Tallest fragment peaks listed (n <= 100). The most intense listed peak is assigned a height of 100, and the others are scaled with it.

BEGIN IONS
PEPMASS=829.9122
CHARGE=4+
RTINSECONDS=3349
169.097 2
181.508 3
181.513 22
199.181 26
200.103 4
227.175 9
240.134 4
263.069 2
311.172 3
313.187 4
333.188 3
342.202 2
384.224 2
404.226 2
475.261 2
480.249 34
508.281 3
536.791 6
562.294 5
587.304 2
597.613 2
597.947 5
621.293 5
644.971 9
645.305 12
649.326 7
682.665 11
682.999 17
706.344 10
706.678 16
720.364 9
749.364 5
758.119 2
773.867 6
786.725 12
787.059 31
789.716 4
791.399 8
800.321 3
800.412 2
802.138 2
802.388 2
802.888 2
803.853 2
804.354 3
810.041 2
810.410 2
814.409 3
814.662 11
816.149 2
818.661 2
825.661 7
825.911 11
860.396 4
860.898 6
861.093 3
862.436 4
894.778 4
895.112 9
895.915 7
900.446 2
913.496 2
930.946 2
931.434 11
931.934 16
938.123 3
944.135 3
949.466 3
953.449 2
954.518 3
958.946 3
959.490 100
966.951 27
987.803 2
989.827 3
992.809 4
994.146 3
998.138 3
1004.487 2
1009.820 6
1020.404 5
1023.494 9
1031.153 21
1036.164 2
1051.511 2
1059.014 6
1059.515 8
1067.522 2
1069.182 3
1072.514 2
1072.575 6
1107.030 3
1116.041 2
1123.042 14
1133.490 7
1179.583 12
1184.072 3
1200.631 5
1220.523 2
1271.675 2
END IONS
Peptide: HFDLDGDGYISKEELAAALAQLPAAASSAASAR
ID confidence: strong, 90%
Chemical formula: C144H226N40O50
Mass error: -5.3 ppm
Matched intensity: 70%
Bond coverage: 21 of 32
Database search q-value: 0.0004
Measured neutral mass: 3315.620 Da
Residues whose order the peaks leave open: H1-D7, G8-Y9, K12-E14, S31-R33
Matched peaks:
169.097 internal PA
200.103 internal AQ
240.134 internal PAA
311.172 internal PAAA
313.187 internal LAQ
333.188 y3
384.224 internal ALAQ
404.226 y4
475.261 y5
480.249 y11^2+
536.791 y12^2+
562.294 y6
597.613 b16^3+
597.947 b16^3+ isotope
621.293 b17^3+
644.971 b18^3+
645.305 b18^3+ isotope
649.326 y7
682.665 b19^3+
682.999 b19^3+ isotope
706.344 b20^3+
706.678 b20^3+ isotope
720.364 y8
786.725 b22^3+
787.059 b22^3+ isotope
791.399 y9
800.321 b7
803.853 b14^2+
804.354 b14^2+ isotope
825.661 p-NH3^4+
825.911 p-NH3^4+ isotope
860.396 b15^2+
860.898 b15^2+ isotope
862.436 y10
895.915 b16^2+
931.434 b17^2+
931.934 b17^2+ isotope
959.490 y11
966.951 b18^2+
1020.404 b9
1023.494 b19^2+
1059.014 b20^2+
1059.515 b20^2+ isotope
1072.575 y12
1123.042 b21^2+
1133.490 b10
1179.583 b22^2+
1200.631 y13
1220.523 b11
1271.675 y14

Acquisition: The sample derives from Chlamydomonas reinhardtii. Sample conditions: strain: CC-4422 (dhc1b-3, mt+); genotype: dhc1b-3 temperature-sensitive dynein-2 heavy chain mutant; material: cilia; treatment: 34 °C for 10 hours, in situ DSSO cross-linking; medium: Tris-acetate-phosphate (TAP); extract: DSSO cross-linked peptides, size exclusion chromatography fraction; fraction: SEC A4. Digestion was done with trypsin. The instrument was Orbitrap Eclipse.